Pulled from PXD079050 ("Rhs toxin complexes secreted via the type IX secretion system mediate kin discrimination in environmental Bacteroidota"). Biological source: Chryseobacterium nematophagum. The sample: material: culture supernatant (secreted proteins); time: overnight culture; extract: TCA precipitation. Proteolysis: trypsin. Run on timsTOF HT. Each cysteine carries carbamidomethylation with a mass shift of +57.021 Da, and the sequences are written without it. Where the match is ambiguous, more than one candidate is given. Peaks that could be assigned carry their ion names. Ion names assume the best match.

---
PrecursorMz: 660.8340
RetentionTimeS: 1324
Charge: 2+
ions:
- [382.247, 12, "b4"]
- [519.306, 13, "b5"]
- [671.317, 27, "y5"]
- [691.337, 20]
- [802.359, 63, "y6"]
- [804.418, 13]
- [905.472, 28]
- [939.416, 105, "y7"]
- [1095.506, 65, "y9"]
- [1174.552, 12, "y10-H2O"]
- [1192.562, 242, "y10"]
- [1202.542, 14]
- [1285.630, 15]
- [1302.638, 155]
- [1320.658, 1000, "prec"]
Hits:
1. KPGVHMTMTYR: 0.99
Modifications: none
Precursor error: +4.2 ppm
Share of listed intensity explained: 86%
Cleavages seen: 5 of 10
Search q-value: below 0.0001